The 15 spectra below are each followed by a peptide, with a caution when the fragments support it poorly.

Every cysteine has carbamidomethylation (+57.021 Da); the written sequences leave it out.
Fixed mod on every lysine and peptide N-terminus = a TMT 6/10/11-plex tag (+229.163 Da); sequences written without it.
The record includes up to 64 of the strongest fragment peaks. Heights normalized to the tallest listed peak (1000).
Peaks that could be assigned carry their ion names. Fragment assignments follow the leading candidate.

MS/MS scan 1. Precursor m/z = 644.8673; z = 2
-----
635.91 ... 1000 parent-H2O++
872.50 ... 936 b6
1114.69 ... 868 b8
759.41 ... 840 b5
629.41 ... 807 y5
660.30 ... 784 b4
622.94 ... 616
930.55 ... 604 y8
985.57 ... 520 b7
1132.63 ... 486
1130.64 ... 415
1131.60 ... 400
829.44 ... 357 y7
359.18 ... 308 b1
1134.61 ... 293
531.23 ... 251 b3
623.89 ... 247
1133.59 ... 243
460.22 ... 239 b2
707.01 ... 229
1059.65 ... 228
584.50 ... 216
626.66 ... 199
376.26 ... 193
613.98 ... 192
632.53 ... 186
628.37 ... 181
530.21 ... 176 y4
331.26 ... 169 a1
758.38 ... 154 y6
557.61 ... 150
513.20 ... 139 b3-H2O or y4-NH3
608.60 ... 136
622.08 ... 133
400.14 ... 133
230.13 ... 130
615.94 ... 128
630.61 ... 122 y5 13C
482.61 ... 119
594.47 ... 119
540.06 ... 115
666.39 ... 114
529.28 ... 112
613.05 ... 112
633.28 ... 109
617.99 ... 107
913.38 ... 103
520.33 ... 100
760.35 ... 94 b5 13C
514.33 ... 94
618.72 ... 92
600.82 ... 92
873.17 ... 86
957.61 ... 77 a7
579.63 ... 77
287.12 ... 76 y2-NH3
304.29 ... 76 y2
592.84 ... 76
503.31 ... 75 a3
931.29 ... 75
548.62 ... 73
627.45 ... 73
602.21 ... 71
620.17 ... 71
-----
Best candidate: ETAEVLLER
Chance of being right: 99%
Protein: 3-hydroxyisobutyryl-CoA hydrolase, mitochondrial (Hibch, Q5XIE6) | Peptide ends: one end was not made by the enzyme | Order not fixed by the main ion series: none

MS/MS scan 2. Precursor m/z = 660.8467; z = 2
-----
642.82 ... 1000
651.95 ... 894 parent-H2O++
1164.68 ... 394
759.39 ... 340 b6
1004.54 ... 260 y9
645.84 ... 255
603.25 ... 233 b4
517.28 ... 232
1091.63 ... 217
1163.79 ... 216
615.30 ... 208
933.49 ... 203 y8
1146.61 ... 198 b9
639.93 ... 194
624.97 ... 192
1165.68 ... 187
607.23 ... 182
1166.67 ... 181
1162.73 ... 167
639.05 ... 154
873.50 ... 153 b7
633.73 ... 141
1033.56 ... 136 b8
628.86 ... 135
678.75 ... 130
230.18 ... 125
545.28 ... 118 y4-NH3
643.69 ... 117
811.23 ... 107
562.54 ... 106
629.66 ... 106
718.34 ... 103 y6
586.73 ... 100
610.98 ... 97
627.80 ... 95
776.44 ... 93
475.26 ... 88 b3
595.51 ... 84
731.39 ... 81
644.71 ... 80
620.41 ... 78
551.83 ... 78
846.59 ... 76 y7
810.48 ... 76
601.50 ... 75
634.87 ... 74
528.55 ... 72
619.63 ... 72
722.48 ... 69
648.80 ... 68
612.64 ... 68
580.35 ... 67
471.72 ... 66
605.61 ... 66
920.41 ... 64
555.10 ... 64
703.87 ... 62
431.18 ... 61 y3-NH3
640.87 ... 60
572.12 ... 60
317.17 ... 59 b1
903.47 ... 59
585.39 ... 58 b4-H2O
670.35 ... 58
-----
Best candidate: SASQGVNCIR
Chance of being right: 99%
Protein: alanine transaminase (Gpt2, Q7TP13) | Peptide ends: one end was not made by the enzyme | Order not fixed by the main ion series: G5-V6

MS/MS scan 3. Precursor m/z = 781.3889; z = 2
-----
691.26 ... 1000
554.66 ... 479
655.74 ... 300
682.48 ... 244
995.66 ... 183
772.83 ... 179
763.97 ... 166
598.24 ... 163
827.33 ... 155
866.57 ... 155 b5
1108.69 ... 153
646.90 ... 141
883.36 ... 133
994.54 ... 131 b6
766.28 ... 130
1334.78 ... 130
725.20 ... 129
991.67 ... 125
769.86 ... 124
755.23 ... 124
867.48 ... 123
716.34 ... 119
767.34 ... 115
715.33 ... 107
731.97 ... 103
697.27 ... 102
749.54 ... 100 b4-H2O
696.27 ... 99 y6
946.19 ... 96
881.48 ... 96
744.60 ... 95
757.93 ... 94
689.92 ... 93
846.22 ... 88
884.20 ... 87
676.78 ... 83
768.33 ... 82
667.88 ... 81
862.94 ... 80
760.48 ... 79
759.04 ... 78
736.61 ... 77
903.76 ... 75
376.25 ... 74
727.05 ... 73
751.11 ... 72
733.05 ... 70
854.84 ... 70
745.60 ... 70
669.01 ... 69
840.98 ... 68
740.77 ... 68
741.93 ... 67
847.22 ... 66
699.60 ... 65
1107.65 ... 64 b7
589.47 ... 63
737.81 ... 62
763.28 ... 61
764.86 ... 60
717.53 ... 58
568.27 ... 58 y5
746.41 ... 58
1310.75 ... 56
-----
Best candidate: EFNFVQLSDAY
Chance of being right: 75%

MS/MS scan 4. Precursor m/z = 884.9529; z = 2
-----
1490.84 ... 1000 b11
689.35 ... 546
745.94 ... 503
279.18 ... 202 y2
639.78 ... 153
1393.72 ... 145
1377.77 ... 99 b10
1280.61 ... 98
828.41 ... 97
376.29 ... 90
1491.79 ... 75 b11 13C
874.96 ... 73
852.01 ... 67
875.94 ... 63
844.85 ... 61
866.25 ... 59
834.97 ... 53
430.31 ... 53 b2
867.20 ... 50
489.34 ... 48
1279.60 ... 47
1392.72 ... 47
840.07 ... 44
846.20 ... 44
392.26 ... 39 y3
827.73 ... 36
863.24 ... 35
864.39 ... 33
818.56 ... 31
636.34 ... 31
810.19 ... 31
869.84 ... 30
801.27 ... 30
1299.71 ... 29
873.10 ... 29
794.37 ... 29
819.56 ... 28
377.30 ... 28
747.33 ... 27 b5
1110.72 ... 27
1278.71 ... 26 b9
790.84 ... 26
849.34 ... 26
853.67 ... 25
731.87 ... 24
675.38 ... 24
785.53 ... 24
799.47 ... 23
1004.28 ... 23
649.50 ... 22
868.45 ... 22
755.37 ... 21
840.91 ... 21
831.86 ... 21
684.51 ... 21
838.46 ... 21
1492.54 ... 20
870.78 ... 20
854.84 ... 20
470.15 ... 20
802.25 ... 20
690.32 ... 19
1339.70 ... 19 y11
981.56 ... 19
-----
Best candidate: SIPYGCLEEVIPY
Chance of being right: 99%
Protein: Hydroxyproline dehydrogenase (Prodh2, Q2V057) | Peptide ends: one end was not made by the enzyme | Order not fixed by the main ion series: S1-I2, P3-G5, C6-E9, P12-Y13

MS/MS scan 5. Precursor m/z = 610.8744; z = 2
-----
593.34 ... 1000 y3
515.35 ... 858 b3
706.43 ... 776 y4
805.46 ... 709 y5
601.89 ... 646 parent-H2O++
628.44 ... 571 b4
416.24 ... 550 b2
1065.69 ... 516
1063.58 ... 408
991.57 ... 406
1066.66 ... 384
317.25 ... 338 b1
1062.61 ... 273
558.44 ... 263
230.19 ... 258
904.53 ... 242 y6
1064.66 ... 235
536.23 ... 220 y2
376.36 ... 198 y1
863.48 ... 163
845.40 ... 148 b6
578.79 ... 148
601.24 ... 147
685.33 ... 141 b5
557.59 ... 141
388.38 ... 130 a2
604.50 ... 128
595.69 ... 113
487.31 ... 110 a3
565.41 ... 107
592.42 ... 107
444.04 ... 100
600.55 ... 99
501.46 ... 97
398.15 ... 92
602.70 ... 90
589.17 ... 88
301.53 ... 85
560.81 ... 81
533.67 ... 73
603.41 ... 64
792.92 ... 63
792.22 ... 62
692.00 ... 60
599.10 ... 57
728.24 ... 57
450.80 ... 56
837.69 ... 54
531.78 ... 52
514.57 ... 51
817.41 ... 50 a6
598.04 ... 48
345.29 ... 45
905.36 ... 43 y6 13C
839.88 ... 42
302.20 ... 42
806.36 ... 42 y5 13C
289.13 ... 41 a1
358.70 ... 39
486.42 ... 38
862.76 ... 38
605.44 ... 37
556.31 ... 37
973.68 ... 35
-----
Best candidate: SVVIGCK
Chance of being right: 99%
Peptide ends: one end was not made by the enzyme | Order not fixed by the main ion series: none

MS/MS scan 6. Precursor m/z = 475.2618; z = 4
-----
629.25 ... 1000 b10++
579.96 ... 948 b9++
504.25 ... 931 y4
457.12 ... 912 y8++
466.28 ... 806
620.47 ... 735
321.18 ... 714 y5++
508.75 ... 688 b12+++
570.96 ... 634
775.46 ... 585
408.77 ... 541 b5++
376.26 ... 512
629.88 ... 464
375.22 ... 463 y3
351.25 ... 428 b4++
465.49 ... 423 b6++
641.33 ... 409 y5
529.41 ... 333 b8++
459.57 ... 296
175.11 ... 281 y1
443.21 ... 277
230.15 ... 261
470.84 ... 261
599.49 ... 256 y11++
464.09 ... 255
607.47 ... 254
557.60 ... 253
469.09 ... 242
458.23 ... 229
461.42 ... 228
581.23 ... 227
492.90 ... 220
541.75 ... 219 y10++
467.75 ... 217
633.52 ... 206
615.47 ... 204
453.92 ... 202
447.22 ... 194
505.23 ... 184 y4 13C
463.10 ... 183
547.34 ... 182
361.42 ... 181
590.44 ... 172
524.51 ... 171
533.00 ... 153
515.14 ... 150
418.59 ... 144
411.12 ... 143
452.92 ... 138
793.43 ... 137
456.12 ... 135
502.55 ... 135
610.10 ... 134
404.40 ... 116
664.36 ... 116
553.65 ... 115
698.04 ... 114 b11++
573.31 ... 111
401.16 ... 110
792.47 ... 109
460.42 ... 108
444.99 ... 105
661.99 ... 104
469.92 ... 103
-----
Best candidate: SLRN[+0.9840]DIGATVHELSR
Chance of being right: 95%
Protein: Phenylalanine-4-hydroxylase (Pah, P04176) | Order not fixed by the main ion series: S1-N4, L13-S14

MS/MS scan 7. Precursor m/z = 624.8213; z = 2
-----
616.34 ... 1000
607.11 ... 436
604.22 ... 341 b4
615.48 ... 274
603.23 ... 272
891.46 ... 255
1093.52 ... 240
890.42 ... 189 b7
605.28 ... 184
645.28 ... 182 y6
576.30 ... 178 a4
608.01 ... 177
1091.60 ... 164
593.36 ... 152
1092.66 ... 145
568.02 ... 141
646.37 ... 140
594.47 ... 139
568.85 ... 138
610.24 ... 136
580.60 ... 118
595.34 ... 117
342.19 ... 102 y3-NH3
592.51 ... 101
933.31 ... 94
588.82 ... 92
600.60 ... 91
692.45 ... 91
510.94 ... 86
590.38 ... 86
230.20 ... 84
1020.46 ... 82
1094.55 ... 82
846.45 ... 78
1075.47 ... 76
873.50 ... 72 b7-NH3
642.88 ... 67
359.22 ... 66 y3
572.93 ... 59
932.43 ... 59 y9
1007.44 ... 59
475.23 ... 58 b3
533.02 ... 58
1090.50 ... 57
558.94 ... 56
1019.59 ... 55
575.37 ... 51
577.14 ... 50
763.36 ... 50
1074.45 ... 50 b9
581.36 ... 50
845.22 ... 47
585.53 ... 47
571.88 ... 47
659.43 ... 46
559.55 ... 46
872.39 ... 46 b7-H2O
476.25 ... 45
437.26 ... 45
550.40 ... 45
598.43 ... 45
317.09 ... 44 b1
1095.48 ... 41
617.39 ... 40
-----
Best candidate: SSAEGTQPSR
Chance of being right: 99%
Protein: Ubiquilin-1 (Ubqln1, Q9JJP9) | Peptide ends: one end was not made by the enzyme | Order not fixed by the main ion series: S2-A3, G5-Q7, P8-S9

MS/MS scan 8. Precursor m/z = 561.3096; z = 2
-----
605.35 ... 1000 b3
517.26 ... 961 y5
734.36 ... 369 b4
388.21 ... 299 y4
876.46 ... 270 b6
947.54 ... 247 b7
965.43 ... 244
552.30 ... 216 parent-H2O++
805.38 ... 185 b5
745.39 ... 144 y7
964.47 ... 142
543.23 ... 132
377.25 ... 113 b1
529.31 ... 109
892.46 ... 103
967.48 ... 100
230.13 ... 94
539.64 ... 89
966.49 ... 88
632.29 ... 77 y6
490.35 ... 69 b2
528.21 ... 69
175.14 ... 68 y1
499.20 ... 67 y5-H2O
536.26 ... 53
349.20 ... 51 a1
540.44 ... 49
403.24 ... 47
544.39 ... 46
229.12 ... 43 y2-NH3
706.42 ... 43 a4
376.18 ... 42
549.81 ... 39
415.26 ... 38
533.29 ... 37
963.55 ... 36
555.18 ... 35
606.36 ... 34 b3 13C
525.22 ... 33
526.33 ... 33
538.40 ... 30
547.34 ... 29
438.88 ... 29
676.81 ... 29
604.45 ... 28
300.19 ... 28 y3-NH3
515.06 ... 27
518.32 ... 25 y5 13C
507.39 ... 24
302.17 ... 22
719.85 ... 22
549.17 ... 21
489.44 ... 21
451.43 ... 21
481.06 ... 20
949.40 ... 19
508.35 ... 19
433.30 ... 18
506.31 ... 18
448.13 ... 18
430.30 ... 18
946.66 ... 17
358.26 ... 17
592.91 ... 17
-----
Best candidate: FLDEAAAR
Chance of being right: 99%
Peptide ends: one end was not made by the enzyme | Order not fixed by the main ion series: none

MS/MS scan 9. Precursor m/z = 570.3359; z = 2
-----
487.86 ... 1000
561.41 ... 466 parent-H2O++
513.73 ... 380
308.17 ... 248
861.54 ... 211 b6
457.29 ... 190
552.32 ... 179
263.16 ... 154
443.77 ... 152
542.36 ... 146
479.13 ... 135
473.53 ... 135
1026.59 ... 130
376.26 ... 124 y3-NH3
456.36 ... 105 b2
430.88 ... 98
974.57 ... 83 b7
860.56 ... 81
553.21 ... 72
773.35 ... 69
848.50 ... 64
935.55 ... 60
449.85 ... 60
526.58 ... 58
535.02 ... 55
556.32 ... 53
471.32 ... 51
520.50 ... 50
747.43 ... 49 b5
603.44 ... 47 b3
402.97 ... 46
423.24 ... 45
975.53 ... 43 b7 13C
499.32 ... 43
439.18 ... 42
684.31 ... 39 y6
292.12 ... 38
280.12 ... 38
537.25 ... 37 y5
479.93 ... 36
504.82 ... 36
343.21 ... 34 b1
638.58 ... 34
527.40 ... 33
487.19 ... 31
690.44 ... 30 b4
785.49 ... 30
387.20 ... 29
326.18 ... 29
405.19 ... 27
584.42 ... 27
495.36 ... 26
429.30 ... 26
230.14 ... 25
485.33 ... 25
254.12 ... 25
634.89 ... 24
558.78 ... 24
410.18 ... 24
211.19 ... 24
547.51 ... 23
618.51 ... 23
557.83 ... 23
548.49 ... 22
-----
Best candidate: IIFSGNLF
Chance of being right: 99%
Protein: Protein Niban 2 (Niban2, B4F7E8) | Peptide ends: one end was not made by the enzyme | Order not fixed by the main ion series: none

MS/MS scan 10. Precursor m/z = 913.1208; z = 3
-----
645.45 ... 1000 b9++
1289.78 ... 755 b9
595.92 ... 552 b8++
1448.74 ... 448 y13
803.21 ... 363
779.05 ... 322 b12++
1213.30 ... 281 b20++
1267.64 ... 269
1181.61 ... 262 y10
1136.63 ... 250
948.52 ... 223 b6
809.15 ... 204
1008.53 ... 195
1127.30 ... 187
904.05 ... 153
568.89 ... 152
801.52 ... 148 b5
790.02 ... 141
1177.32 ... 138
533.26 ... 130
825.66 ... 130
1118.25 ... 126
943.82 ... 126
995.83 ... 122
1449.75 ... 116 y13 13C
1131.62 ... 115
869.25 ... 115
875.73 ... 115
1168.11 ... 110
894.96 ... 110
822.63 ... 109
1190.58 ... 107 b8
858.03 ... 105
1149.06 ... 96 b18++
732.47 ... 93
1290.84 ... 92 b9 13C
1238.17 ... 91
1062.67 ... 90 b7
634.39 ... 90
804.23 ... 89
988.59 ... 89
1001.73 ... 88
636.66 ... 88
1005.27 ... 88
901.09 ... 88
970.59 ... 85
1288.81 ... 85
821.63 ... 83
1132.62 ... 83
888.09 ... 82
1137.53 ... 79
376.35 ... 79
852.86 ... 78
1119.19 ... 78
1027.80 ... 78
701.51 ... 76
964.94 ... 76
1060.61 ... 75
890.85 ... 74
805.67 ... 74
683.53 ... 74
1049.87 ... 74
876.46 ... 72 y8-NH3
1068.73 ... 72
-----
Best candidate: LTEDLFNQVPGIQCNPLQGAMY
Chance of being right: 90%
Peptide ends: one end was not made by the enzyme | Order not fixed by the main ion series: L1-L5, P10-I12, Q13-Q18, G19-A20, M21-Y22

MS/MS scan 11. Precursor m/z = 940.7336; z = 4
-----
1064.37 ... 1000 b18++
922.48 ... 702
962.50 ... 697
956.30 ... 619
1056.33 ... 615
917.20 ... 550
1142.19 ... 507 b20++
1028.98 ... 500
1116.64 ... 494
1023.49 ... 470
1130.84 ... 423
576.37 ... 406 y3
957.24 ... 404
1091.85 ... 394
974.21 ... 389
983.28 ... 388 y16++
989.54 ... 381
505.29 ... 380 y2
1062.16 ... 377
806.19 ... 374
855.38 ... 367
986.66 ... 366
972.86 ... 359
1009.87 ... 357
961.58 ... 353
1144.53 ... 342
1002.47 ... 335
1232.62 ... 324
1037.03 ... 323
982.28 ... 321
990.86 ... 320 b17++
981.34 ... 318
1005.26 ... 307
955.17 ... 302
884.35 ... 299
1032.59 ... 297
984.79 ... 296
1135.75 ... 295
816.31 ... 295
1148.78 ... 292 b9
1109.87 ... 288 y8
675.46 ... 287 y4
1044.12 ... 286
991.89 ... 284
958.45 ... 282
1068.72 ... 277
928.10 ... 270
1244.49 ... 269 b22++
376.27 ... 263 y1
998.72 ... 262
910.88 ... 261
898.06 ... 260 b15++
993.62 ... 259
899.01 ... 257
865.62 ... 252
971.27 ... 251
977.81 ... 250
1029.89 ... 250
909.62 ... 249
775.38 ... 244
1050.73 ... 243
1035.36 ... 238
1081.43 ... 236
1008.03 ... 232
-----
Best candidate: AFMEALQAGADISM[+15.9949]IGQFGVGFYSAYLVAEK selected as M+1
Chance of being right: 45%
Alternative assignments: AFM[+15.9949]EALQAGADISMIGQFGVGFYSAYLVAEK selected as M+1 45%

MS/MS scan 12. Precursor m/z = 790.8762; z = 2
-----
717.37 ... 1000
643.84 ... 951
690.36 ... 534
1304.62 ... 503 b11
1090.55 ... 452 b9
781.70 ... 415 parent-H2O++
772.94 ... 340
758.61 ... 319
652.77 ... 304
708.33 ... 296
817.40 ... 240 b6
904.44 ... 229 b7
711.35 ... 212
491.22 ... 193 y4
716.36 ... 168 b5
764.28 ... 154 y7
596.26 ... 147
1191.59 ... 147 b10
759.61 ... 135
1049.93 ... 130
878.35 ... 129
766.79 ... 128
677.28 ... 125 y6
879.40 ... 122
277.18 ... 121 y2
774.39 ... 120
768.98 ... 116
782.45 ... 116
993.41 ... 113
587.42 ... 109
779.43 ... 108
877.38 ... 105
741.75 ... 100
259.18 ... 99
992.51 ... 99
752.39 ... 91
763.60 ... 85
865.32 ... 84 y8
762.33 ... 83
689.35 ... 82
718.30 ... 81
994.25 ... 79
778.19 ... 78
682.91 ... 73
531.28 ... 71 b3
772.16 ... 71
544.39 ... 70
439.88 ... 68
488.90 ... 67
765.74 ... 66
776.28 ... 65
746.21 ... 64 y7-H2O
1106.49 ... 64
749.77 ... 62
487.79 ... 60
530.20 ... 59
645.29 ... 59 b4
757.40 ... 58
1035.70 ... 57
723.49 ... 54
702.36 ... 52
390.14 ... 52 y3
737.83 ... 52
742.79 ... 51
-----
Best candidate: TAENATSGETLEE
Chance of being right: 99%
Protein: Proliferation-associated protein 2G4 (Pa2g4, Q6AYD3) | Peptide ends: one end was not made by the enzyme | Order not fixed by the main ion series: T1-E3, G8-E9

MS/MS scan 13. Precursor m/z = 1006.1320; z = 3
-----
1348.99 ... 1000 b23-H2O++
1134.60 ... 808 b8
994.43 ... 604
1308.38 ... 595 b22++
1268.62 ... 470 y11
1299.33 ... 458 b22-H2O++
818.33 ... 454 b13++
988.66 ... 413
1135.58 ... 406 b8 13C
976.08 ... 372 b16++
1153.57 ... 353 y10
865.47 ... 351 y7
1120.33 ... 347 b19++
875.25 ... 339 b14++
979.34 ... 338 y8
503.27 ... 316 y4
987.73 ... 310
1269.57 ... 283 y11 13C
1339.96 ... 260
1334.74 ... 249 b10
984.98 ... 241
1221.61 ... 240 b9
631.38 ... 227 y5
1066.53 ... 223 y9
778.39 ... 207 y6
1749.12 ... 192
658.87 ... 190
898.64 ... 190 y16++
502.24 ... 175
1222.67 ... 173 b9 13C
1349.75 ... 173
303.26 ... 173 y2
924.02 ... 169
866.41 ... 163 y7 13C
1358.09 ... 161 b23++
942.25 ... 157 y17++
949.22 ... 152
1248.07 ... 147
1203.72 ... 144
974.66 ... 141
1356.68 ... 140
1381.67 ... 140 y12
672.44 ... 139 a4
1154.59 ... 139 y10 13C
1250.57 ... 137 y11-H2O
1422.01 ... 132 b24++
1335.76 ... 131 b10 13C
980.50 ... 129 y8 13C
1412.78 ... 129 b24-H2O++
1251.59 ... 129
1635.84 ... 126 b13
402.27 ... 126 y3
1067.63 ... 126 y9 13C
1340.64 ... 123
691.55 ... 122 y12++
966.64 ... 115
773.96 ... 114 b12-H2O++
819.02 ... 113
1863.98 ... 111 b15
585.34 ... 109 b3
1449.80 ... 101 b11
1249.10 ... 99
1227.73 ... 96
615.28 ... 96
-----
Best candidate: LLEDGDDFSLN[+0.9840]DALDSSNSM[+15.9949]QTVQR
Chance of being right: 90%
Protein: Keratin, type I cytoskeletal 18 (Krt18, Q5BJY9) | Order not fixed by the main ion series: L1-E3, D4-F8, D12-A13

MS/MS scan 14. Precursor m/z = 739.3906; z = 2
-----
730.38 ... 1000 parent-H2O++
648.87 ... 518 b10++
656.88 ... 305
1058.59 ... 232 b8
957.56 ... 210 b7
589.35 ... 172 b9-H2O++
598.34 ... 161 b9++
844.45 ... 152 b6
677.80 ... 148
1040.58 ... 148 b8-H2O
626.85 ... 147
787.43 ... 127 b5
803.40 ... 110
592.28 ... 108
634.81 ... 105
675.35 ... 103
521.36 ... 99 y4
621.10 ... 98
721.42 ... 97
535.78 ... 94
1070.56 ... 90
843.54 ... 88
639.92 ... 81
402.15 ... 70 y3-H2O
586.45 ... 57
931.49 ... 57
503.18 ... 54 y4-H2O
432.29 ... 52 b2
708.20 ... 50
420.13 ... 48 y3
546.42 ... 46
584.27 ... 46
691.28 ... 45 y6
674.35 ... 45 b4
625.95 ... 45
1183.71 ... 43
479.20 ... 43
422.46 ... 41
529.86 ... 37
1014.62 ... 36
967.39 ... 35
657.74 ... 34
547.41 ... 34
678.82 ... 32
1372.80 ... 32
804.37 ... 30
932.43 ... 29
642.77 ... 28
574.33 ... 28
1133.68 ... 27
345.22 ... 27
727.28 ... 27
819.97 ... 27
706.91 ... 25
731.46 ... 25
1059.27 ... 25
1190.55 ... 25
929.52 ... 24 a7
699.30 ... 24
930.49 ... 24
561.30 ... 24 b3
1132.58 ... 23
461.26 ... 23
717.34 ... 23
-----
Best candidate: SDELLGLTHTY
Chance of being right: 99%
Protein: Transmembrane 9 superfamily member 1 (Tm9sf1, Q66HF2) | Peptide ends: one end was not made by the enzyme | Order not fixed by the main ion series: S1-D2

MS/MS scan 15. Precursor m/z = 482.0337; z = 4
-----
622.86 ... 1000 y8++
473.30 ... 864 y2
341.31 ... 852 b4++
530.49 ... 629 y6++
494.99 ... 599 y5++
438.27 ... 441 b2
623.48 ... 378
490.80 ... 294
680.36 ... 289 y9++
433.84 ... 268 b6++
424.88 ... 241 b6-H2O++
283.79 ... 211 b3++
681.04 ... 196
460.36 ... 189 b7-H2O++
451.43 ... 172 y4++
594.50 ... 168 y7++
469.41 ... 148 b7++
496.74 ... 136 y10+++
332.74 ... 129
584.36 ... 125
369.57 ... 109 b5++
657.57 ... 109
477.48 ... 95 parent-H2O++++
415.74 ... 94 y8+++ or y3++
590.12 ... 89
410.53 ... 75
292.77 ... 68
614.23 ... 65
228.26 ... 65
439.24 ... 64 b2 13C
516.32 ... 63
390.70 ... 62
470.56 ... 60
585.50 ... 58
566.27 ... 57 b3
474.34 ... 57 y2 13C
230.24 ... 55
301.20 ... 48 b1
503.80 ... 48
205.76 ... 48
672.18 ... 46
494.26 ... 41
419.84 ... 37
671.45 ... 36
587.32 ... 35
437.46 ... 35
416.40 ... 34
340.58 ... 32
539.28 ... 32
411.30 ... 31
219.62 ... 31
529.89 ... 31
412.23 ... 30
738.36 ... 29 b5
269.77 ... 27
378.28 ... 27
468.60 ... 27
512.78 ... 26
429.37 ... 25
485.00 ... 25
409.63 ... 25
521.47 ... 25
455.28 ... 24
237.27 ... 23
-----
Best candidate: AHQN[+0.9840]GQASAKPK
Chance of being right: 98%
Protein: Peroxisomal bifunctional enzyme (Ehhadh, P07896) | Order not fixed by the main ion series: A9-K10, P11-K12

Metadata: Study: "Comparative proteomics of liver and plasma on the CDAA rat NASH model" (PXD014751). Source organism: Rattus norvegicus. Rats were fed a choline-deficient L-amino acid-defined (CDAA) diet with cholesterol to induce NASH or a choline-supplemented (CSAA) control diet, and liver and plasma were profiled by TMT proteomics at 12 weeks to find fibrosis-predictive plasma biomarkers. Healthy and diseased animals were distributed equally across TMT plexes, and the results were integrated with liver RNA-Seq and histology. Proteins were digested with trypsin. MS/MS on Orbitrap Fusion Lumos, fragmentation by CID. Fragment tolerance: 0.5 m/z.